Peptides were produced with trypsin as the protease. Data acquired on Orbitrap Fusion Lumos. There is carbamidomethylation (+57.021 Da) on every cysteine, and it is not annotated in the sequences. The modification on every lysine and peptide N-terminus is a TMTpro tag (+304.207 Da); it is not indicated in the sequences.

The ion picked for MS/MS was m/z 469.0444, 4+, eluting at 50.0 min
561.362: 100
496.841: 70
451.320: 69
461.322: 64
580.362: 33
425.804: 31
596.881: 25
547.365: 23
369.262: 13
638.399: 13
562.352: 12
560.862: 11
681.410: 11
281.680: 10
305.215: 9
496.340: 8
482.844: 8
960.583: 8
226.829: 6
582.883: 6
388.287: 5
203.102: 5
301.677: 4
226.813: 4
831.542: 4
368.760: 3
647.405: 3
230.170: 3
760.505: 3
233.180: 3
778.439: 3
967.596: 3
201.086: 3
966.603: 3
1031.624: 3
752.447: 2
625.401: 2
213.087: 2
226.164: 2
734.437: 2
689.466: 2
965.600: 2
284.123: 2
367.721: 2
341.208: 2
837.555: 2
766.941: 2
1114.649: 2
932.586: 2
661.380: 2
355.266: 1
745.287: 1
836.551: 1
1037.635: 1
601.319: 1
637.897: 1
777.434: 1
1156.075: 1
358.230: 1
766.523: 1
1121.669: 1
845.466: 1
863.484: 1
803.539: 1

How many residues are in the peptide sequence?
Number of residues: 9.

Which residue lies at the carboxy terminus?
It is lysine (K).

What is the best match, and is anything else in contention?
KLAAEATEK (99%)

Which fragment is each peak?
[(451.32, "y1"), (226.16, "y1++"), (580.36, "y2"), (681.41, "y3"), (341.21, "y3++"), (752.45, "y4"), (369.26, "b1++"), (425.80, "b2++"), (461.32, "b3++"), (496.84, "b4++"), (561.36, "b5++"), (596.88, "b6++"), (647.41, "b7++"), (562.35, "y2-H2O"), (281.68, "y2-H2O++"), (734.44, "y4-H2O"), (367.72, "y4-H2O++"), (863.48, "y5-H2O"), (638.40, "b7-H2O++"), (201.09, "int AE"), (305.22, "cleaved tag")]

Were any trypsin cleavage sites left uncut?
Total missed: 1 (after K1).

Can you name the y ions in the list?
y1, y2, y3 and y4.